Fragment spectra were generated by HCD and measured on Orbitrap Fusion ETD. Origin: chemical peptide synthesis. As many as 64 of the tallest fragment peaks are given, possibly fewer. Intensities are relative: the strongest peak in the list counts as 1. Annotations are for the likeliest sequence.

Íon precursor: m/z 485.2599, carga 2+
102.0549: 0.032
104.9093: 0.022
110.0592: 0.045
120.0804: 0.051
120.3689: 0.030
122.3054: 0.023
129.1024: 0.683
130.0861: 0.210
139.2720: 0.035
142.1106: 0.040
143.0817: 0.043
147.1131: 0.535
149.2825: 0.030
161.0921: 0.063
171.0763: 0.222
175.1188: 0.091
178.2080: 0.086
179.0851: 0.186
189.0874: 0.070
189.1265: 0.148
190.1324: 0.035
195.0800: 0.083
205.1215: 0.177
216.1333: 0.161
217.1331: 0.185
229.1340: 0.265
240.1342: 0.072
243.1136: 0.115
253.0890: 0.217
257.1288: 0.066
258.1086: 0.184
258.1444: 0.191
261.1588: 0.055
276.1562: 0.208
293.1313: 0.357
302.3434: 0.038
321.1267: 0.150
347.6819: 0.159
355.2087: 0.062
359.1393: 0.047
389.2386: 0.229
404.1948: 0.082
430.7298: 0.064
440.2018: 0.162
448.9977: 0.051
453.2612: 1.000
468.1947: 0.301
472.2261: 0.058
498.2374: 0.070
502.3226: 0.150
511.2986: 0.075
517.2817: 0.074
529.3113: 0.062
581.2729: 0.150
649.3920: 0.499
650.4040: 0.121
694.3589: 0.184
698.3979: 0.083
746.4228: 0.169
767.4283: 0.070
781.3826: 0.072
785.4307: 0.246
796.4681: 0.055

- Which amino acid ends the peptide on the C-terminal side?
  Lysine, i.e. K.

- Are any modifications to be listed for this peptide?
  Yes. Present: acetylation on the N-terminus.

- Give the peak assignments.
  - 147.1131: y1 +K
- 276.1562: y2 +E
- 389.2386: y3 +I
- 502.3226: y4 +L
- 649.3920: y5 +F
- 796.4681: y6 +F
- 321.1267: b2 +[Acetyl]-MF
- 468.1947: b3 +F
- 581.2729: b4 +L
- 694.3589: b5 +I
- 129.1024: y1-H2O
- 130.0861: y1-NH3
- 258.1444: y2-H2O
- 293.1313: a2
- 440.2018: a3
- 102.0549: imm(E)
- 120.0804: imm(F)

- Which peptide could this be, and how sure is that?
  [Acetyl]-MFFLIEK - strong, 85%

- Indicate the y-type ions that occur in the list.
  y1, y2, y3, y4, y5 and y6.

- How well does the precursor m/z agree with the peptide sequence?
  Calculated m/z 485.2593 implies an error of +1.2 ppm.

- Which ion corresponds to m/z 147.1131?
  m/z 147.1131 = y1; the last residue (K), charge 1+.